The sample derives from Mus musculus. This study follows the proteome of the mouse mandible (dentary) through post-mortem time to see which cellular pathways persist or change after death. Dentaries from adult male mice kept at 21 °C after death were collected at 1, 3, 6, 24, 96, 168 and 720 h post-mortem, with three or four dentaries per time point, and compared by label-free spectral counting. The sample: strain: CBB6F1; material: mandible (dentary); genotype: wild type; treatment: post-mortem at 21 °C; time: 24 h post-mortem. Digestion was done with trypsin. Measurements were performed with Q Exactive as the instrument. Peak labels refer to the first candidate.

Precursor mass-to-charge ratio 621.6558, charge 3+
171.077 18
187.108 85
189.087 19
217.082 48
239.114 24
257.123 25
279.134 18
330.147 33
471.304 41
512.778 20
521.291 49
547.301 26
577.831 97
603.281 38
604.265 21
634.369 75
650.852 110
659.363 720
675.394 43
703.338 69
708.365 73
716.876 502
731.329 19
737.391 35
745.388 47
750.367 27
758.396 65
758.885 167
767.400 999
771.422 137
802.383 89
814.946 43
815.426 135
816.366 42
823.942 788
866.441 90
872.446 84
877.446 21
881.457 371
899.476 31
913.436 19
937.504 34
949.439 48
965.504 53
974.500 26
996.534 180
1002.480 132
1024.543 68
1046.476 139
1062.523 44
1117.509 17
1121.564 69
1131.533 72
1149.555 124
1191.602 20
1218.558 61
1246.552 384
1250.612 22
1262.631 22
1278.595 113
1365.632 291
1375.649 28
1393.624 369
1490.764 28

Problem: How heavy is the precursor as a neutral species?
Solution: 1861.946 Da, i.e. (m/z − 1.00728) × 3.

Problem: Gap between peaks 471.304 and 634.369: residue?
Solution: The spacing comes out at 163.065. That corresponds to tyrosine (Y), residue mass 163.063.

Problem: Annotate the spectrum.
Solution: 471.304 (y4); 634.369 (y5); 771.422 (y6); 521.291 (y8++); 577.831 (y9++); 659.363 (y10++); 716.876 (y11++); 767.400 (y12++); 823.942 (y13++); 881.457 (y14++); 217.082 (b2); 1024.543 (y8-NH3); 512.778 (y8-NH3++); 650.852 (y10-NH3++); 708.365 (y11-NH3++); 758.396 (y12-H2O++); 758.885 (y12-NH3++); 815.426 (y13-NH3++); 872.446 (y14-H2O++); 189.087 (a2); 547.301 (YLNR internal)

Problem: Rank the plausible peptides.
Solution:
  TDLTDYLNRHYKAPR (0.99)

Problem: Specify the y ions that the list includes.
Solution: y4, y5, y6, y8, y9, y10, y11, y12, y13 and y14.

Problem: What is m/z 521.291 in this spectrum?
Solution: Peak at m/z 521.291, assigned y8++: the last 8 residues (NRHYKAPR), charge 2+.